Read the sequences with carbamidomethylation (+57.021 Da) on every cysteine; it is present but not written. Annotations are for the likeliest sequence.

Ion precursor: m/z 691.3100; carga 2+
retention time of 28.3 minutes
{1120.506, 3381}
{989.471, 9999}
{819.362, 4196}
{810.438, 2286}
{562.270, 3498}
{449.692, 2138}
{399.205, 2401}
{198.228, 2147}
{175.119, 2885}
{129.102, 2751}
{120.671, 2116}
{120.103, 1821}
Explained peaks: 175.12 (y1) | 399.21 (y3) | 562.27 (y4) | 819.36 (y6) | 989.47 (y8) | 1120.51 (y9)
Possible identities: {"SSSMGLQEYHSR": "confident"}
Modified residues: none
Precursor mass error: -2.7 ppm
Explained intensity: 67%
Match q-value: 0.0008
Source protein: Rab11 family-interacting protein 3 (RAB11FIP3, O75154)
Location: 646-657
Species: Homo sapiens

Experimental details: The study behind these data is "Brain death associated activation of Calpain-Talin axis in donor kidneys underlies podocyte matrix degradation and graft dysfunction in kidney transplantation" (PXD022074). Origin (species): Homo sapiens. Recorded for this sample: run type: fraction series; material: kidney cortex biopsy, pooled; fraction: gel slice 12. For digestion, trypsin was used. The data come from Q Exactive HF.